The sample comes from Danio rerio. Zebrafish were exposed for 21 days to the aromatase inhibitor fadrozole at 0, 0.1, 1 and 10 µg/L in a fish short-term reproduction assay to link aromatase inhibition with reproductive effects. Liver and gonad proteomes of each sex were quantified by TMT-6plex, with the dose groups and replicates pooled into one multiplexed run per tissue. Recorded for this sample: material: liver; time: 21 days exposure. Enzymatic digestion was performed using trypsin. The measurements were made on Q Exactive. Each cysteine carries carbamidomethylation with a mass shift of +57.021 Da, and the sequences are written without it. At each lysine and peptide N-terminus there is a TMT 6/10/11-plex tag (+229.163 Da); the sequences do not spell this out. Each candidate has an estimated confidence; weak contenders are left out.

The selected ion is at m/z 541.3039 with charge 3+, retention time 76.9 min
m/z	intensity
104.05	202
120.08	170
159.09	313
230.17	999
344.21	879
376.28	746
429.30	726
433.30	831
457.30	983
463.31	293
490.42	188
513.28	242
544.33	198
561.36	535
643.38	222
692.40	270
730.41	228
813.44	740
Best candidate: NLWSTVMQGK 0.90
Modifications: only the fixed ones; Formula: C67[13C]8H122N16[15N]2O19S; Calculated monoisotopic mass: 1620.9063 Da; Intensity explained: 90%; Bond coverage: 8 of 9; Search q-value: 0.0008; Observed mass: 1620.890 Da
Ion assignments: 104.05 [Imm-M] | 159.09 [Imm-W] | 230.17 [intact tag] | 344.21 [b1] | 376.28 [y1] | 429.30 [a2] | 433.30 [y2] | 457.30 [b2] | 544.33 [y3-NH3] | 561.36 [y3] | 643.38 [b3] | 692.40 [y4] | 730.41 [b4] | 813.44 [b5-H2O]